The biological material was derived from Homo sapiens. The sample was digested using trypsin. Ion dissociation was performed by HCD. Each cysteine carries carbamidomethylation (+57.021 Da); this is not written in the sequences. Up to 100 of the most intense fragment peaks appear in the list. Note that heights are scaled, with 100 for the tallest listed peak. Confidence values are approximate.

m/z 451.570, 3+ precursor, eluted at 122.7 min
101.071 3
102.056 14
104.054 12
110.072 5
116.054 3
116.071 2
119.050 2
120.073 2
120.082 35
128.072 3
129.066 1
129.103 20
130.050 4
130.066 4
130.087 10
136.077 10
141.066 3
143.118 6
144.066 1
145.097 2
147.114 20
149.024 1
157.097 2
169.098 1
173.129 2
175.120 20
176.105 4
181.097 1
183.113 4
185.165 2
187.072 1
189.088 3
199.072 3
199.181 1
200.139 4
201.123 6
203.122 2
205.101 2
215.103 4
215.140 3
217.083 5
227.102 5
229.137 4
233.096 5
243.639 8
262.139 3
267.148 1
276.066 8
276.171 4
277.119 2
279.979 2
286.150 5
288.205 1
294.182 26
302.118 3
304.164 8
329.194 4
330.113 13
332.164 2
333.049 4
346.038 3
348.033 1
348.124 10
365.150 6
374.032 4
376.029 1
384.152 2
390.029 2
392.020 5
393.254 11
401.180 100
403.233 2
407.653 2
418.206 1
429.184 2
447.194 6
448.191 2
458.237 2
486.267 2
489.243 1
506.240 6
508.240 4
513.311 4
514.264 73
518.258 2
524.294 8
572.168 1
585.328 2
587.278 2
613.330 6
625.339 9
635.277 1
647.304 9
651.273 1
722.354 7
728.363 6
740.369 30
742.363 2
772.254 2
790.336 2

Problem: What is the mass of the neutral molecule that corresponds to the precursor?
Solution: By the relation M = (m/z − 1.00728) × 3, M is 1351.688 Da.

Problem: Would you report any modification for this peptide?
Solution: None to report.

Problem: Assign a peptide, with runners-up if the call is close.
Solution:
#1 REDIVDTMVFK - 99%

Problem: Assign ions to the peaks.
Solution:
102.056	imm(E)
104.054	imm(M)
120.082	imm(F)
129.103	y1-H2O+
130.087	y1-NH3+
147.114	y1+
189.088	internal-DT-CO
199.072	internal-DT-H2O
205.101	internal-TM-CO
215.103	internal-VD
217.083	internal-DT
233.096	internal-TM
276.171	y2-H2O+
286.150	b2+
294.182	y2+
304.164	y5-H2O++
330.113	internal-DTM-H2O
332.164	internal-TMV
348.124	internal-DTM
384.152	b3-NH3+
393.254	y3+
401.180	b3+
447.194	internal-VDTM
486.267	a4+
514.264	b4+
524.294	y4+
613.330	b5+
625.339	y5+
722.354	y6-H2O+
728.363	b6+
740.369	y6+

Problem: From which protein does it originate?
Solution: Ataxin-2-like protein (ATXN2L, Q8WWM7), residues 176 to 186.

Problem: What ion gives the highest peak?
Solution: m/z 401.180, ion b3+, the first 3 residues (RED), charge 1+.

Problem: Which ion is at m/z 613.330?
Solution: You are looking at b5+ at m/z 613.330, which corresponds to the first 5 residues (REDIV), charge 1+.

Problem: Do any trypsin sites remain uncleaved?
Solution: The peptide has 1, after R1.